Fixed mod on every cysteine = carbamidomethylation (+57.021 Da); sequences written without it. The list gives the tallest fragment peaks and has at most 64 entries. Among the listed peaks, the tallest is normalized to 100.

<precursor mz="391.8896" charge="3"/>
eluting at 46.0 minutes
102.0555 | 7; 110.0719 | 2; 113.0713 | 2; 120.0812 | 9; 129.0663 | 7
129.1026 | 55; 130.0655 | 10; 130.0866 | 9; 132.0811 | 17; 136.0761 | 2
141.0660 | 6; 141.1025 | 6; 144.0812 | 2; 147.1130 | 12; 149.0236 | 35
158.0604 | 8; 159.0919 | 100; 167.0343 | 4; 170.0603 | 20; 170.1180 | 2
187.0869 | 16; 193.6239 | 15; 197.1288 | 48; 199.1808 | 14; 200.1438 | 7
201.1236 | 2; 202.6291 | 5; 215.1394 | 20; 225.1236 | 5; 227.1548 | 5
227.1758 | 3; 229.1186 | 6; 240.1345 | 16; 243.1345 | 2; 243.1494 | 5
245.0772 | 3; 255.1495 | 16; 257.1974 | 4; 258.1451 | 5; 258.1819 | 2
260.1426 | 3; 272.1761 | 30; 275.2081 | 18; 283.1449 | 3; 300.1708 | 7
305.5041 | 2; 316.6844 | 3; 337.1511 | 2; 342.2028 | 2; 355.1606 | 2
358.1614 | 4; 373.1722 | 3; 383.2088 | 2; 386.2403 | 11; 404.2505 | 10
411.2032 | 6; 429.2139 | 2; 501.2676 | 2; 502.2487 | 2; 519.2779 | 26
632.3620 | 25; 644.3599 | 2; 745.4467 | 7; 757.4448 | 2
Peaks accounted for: a1 (102.06), y1-H2O (129.10), y1-NH3 (130.09), y1 (147.11), imm(W) (159.09), y3-H2O++ (193.62), int. II-CO (199.18), int. ID-CO (201.12), y3++ (202.63), a2 (215.14), b2-H2O (225.12), int. II (227.18), int. ID (229.12), int. EK-H2O (240.13), b2 (243.13), int. DE (245.08), y2-H2O (257.20), int. EK (258.15), y2-NH3 (258.18), y4++ (260.14), int. LW-CO (272.18), y2 (275.21), int. LW (300.17), y5++ (316.68), int. IID (342.20), int. DEK-H2O (355.16), int. IDE (358.16), int. DEK (373.17), y3-H2O (386.24), y3 (404.25), b3-H2O (411.20), b3 (429.21), y4-H2O (501.27), y4-NH3 (502.25), y4 (519.28), y5 (632.36), y6 (745.45)
Proposed peptides:
#1 ELWIIDEKK [99%]
Calculated monoisotopic mass: 1172.6441 Da | Explained intensity: 65% | Protein: Electron transfer flavoprotein-ubiquinone oxidoreductase, mitochondrial (Etfdh, Q921G7) | Observed mass: 1172.647 Da

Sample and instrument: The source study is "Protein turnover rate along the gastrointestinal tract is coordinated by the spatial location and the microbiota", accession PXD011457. Sample origin: Mus musculus. Proteins were digested with trypsin. The fragmentation method was HCD.